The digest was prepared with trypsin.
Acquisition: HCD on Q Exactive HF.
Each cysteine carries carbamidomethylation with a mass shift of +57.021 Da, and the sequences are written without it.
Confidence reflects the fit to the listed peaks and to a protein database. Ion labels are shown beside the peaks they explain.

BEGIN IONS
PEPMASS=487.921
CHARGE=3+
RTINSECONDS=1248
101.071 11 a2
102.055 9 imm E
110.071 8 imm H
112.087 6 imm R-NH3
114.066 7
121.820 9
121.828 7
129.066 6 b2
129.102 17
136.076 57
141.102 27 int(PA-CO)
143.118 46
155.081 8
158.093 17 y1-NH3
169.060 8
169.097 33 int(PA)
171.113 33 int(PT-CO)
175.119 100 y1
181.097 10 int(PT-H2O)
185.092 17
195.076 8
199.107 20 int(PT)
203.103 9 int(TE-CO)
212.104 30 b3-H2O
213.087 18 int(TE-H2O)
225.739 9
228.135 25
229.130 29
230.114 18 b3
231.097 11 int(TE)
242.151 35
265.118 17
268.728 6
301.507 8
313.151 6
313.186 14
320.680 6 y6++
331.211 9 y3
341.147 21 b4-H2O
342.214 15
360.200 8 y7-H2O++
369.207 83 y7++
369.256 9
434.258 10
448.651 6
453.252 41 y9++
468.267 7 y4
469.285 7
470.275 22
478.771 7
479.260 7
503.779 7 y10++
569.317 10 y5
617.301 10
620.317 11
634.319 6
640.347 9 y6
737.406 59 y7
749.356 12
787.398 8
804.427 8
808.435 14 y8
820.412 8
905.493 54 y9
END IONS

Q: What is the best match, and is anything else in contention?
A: GATEPTPAPATHGVR [firm]

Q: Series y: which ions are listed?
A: y1, y3, y4, y5, y6, y7, y8, y9 and y10.

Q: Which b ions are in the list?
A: b2 and b3.

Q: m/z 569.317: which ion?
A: m/z 569.317 is labelled y5, which refers to the last 5 residues (THGVR), charge 1+.

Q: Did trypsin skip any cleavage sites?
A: It has none.